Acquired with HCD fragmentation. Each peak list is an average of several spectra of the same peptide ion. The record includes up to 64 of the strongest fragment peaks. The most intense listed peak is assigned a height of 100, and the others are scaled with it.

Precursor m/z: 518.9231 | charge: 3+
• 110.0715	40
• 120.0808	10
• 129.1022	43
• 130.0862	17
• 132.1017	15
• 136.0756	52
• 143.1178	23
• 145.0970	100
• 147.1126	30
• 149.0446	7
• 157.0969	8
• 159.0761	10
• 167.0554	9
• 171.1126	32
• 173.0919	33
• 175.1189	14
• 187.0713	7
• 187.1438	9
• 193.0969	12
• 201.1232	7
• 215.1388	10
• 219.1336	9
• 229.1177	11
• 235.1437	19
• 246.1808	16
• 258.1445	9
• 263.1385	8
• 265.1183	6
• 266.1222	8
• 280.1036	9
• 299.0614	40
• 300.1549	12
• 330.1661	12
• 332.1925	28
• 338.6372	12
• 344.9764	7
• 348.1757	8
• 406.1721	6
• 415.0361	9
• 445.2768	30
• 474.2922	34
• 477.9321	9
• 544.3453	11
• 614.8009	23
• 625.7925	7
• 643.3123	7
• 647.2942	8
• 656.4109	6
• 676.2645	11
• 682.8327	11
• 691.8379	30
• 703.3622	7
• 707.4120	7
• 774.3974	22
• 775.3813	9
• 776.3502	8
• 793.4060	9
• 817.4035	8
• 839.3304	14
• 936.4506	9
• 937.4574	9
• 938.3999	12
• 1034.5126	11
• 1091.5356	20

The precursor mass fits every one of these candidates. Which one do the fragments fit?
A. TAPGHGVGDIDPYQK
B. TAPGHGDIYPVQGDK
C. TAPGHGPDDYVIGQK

Which one? C, TAPGHGPDDYVIGQK.

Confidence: very high
Fragment matches: immonium H 110.0715, y1-H2O 129.1022, y1-NH3 130.0862, immonium Y 136.0756, internal-IG-CO 143.1178, a2 145.0970, y1 147.1126, internal-IG 171.1126, b2 173.0919, internal-YV-CO 235.1437, y2-NH3 258.1445, internal-YV 263.1385, y3 332.1925, y4 445.2768, y5 544.3453, y11^2 614.8009, y12^2 643.3123, y13-H2O^2 682.8327, y13^2 691.8379, y6 707.4120, y8 937.4574, y9 1034.5126, y10 1091.5356